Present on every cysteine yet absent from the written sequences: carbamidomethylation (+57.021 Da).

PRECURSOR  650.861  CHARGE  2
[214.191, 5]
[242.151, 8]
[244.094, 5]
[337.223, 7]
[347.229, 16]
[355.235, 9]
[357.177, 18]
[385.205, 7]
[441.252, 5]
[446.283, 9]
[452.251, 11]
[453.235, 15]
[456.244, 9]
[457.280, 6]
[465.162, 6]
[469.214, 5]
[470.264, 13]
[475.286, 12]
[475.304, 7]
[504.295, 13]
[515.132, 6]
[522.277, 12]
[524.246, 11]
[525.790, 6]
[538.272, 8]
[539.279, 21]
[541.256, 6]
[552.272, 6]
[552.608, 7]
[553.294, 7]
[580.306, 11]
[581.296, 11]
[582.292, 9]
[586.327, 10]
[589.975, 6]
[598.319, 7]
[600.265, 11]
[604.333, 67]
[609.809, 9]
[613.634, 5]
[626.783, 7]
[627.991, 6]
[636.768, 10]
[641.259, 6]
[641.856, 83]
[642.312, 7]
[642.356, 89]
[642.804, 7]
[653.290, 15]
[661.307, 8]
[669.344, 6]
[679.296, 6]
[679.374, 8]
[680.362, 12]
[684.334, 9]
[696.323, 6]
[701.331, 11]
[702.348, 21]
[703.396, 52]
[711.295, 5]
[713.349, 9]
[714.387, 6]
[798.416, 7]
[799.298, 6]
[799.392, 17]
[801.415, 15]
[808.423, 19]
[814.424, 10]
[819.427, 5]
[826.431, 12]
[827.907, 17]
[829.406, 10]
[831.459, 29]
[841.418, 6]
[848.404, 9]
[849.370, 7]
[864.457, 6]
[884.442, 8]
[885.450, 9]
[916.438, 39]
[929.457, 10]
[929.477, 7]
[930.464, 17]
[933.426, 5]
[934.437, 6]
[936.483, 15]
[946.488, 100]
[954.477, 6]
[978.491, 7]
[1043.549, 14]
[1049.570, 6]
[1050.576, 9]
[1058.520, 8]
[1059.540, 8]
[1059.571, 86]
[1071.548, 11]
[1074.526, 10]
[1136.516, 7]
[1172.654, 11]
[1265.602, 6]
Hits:
1. QLIDQVEQISK (prob. 0.50)
2. QLLDQVEQISK (prob. 0.50)
Measured neutral mass: 1299.707 Da
Peak assignments (top candidate): 242.151: b2+ | 244.094: int DQ | 337.223: b3-H2O+ | 347.229: y3+ | 355.235: b3+ | 357.177: int IDQ | 452.251: b4-H2O+ | 453.235: b4-NH3+ | 456.244: int IDQV | 457.280: y4-H2O+ | 470.264: b4+ | 475.286: y4+ | 580.306: b5-H2O+ | 581.296: b5-NH3+ | 586.327: y5-H2O+ | 598.319: b5+ | 604.333: y5+ | 641.856: parent-H2O++ | 642.356: parent-NH3++ | 679.374: b6-H2O+ | 680.362: b6-NH3+ | 703.396: y6+ | 808.423: b7-H2O+ | 814.424: y7-NH3+ | 826.431: b7+ | 831.459: y7+ | 929.457: y8-NH3+ | 936.483: b8-H2O+ | 946.488: y8+ | 954.477: b8+ | 1049.570: b9-H2O+ | 1059.571: y9+ | 1172.654: y10+

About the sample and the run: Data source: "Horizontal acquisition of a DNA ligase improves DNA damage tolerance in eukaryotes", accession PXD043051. The analysed material came from Adineta vaga. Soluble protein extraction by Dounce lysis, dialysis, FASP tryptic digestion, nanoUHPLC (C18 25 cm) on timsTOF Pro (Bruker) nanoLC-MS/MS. Sample details: material: whole animal soluble protein extract. Proteins were digested with trypsin. The instrument in this experiment was timsTOF Pro.